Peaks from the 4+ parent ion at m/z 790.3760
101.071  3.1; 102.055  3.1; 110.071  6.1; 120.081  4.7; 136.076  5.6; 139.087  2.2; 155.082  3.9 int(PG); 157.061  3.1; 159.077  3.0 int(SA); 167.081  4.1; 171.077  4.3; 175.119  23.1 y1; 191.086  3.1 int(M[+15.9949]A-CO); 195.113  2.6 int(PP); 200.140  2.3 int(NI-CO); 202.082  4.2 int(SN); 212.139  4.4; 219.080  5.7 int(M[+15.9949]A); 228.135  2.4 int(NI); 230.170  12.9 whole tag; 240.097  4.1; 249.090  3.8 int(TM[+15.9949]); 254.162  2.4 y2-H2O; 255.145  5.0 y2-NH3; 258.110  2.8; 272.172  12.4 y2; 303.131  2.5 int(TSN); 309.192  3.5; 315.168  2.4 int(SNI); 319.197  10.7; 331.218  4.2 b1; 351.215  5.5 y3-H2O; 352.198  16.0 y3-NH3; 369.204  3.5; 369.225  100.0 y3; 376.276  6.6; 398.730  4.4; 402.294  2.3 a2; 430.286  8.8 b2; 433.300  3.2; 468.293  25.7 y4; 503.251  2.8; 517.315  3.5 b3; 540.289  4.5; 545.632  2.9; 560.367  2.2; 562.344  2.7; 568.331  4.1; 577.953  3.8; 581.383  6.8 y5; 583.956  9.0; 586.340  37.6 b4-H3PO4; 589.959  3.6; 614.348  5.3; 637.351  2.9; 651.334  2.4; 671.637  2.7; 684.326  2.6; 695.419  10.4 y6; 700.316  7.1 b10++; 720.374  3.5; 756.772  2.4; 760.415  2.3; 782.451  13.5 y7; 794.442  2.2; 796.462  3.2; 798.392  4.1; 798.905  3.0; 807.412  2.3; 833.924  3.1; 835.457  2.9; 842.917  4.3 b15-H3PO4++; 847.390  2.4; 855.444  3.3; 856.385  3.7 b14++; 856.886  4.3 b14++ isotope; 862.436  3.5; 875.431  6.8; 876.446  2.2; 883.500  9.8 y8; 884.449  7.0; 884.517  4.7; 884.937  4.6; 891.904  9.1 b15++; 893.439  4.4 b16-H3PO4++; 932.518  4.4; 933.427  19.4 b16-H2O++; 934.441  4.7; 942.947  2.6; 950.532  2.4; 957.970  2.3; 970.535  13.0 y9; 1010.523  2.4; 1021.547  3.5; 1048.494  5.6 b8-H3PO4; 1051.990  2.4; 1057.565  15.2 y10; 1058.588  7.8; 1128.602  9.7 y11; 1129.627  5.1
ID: [+229.1629]-TVSS[+79.9663]PPTS[+79.9663]PRPGSAATM[+15.9949]ASSTSNIVPPR [strong, 85%] or [+229.1629]-TVSS[+79.9663]PPT[+79.9663]SPRPGSAATM[+15.9949]ASSTSNIVPPR [very weak, 10%]
Same sequence; the site is what is uncertain.
Modifications: a TMT 6/10/11-plex tag on the N-terminus, phosphorylation on S4, phosphorylation on S8 and oxidation on M17 | Chemical formula: C123[13C]4H215N36[15N]O50P2S | Precursor error: +0.9 ppm | Explained intensity: 65% | Backbone bonds with an ion: 17 of 27 | Neutral mass: 3157.475 Da | Residues whose order the peaks leave open: S4-R10, P11-A14, T16-M17

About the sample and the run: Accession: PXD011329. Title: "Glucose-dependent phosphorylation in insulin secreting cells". Sample source (organism): Rattus norvegicus. The study asks how glucose stimulation changes protein phosphorylation and kinase activity over time in insulin-secreting rat beta-cells. INS-1E cells were exposed to high glucose (16.7 mM) or kept at low glucose (2.5 mM) for 5, 30 and 60 min. Samples were TMT10plex-multiplexed, so each run holds several conditions, and both phospho-enriched and non-enriched fractions were analysed. Recorded for this sample: strain: INS-1E; material: cell lysate; medium: Krebs-Ringer bicarbonate HEPES buffer; extract: TiO2 phosphopeptide-enriched; multiplexed conditions: high glucose 16.7 mM and low glucose 2.5 mM at 5, 30 and 60 min. The protease used was trypsin. Data were collected on LTQ Orbitrap Elite.